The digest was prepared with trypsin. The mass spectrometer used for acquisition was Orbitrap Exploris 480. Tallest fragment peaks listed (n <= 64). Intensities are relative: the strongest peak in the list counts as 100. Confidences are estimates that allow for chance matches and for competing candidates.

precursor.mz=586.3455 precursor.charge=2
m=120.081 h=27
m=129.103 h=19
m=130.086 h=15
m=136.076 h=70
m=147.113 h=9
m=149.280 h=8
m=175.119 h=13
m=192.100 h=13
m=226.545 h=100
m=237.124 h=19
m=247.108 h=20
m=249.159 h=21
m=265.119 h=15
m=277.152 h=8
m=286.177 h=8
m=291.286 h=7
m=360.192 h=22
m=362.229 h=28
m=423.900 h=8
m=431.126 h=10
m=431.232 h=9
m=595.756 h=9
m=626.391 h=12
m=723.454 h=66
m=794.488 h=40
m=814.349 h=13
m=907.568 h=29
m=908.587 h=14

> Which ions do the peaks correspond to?
* 175.119 = y1
* 626.391 = y5
* 723.454 = y6
* 362.229 = y6++
* 794.488 = y7
* 907.568 = y8
* 265.119 = b2
* 247.108 = b2-H2O
* 360.192 = b3-H2O
* 431.232 = b4-H2O
* 237.124 = a2
* 286.177 = int TIA
* 136.076 = immonium Y

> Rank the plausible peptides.
YTIAPPQILR [high]

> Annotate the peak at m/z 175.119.
m/z 175.119 represents y1, namely the last residue (R), charge 1+.

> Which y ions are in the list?
y1, y5, y6, y7 and y8.

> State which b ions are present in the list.
b2.

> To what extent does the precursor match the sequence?
Compared with the calculated m/z (586.3453), the error amounts to +0.3 ppm.